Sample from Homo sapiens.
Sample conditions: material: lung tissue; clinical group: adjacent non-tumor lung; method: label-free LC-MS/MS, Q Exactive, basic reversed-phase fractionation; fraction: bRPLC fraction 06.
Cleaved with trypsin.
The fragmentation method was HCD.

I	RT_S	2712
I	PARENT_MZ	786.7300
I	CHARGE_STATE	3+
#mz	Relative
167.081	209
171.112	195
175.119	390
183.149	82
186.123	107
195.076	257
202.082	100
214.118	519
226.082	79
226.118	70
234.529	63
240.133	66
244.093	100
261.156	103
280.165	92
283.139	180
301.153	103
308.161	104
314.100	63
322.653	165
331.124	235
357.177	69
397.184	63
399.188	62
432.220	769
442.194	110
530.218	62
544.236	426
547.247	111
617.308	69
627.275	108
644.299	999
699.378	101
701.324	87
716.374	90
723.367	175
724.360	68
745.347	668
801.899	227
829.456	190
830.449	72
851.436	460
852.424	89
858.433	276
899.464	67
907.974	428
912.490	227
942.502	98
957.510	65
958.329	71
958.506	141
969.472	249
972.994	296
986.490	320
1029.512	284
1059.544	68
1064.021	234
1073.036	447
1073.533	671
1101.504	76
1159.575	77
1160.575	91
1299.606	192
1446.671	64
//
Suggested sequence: [Carbamyl]-AVSNEIVRFPTDQLTPDQER (99%)
Modified residues: carbamylation on the N-terminus
Formula: C100H160N30O36
Mass error: +3.0 ppm
Backbone bonds with an ion: 14 of 19
From protein: Myeloperoxidase (MPO, P05164)
Protein's organism: Homo sapiens
Observed mass: 2357.168 Da
Order taken from the database: A1-V2, N4-E5, P10-D12, Q18-E19
What each peak is: y1 = 175.119, a2 = 186.123, internal-SN = 202.082, b2 = 214.118, internal-NE-H2O = 226.082, internal-NE = 244.093, b3-H2O = 283.139, b3 = 301.153, y5²⁺ = 322.653, internal-SNE = 331.124, internal-NEI = 357.177, b4-H2O = 397.184, y3 = 432.220, internal-PTDQ = 442.194, y4-NH3 = 530.218, b5 = 544.236, y4 = 547.247, y5-NH3 = 627.275, y5 = 644.299, y6 = 745.347, y13²⁺ = 801.899, y14²⁺ = 851.436, y7 = 858.433, y15-NH3²⁺ = 899.464, y15²⁺ = 907.974, b8 = 912.490, y8-NH3 = 969.472, y8 = 986.490, y17²⁺ = 1029.512, y18-H2O²⁺ = 1064.021, y18²⁺ = 1073.036, y18²⁺+i = 1073.533, y11 = 1299.606